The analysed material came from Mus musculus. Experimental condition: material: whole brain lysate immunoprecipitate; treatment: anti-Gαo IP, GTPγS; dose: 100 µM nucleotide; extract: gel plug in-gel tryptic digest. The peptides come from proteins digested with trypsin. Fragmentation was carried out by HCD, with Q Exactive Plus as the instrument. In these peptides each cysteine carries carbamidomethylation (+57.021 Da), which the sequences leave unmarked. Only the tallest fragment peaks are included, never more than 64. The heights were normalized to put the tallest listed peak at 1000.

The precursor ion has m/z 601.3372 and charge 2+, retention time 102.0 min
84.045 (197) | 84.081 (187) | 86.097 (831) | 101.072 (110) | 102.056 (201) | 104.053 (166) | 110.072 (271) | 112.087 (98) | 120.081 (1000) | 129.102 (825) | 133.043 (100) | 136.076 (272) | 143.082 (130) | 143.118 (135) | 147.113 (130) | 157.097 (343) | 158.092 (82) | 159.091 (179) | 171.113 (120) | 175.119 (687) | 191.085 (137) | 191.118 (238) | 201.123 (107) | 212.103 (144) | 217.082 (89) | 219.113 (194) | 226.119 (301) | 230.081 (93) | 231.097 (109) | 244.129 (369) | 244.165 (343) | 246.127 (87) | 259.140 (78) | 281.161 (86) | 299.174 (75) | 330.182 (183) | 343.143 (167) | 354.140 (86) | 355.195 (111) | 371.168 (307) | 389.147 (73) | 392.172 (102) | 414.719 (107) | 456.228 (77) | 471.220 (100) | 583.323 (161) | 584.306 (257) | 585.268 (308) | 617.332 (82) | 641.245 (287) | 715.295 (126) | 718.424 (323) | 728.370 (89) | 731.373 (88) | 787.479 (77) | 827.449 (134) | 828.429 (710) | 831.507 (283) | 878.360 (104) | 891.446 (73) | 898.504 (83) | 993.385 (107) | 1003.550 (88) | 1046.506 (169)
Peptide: [+42.0106]-RGDLPFVVTR, probable, 85%
Elemental formula: C54H88N16O15
Monoisotopic mass: 1200.6615 Da
Error: -1.4 ppm
From protein: Myosin-9 (Myh9, Q8VDD5)
Protein positions: 1923-1932
Interpreted peaks: imm F (120.081) | imm L/I (86.097) | y1 (175.119) | y6 (718.424) | b3 (371.168) | y7 (831.507) | b7 (827.449) | imm R-NH3 (112.087) | b6 (728.370) | y9 (1003.550) | b3-NH3 (354.140) | y1-NH3 (158.092) | y2-NH3 (259.140)